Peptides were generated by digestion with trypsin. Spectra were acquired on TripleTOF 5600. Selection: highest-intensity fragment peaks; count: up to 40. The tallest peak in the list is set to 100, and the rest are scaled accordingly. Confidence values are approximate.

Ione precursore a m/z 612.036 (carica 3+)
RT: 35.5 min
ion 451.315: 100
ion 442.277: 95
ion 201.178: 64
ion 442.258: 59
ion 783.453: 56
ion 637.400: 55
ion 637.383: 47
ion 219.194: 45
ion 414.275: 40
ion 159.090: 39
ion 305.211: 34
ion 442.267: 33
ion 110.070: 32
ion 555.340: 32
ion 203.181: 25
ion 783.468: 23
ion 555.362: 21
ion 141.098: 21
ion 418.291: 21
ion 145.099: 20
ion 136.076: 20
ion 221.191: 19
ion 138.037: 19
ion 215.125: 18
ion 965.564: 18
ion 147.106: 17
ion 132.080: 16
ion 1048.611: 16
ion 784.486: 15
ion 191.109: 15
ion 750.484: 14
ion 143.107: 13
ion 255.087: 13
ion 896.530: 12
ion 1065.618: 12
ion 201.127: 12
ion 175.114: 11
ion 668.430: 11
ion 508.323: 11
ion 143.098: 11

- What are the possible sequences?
  [iTRAQ8plex]-HILDLSTLWK[iTRAQ8plex]
Posterior probability: 0.99
Alternatives: none in contention

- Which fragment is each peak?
  110.070: imm. H
159.090: imm. W
305.211: cleaved tag
414.275: a1
442.267: b1
451.315: y1
555.362: b2
637.400: y2
668.430: b3
750.484: y3
783.468: b4
965.564: b6-H2O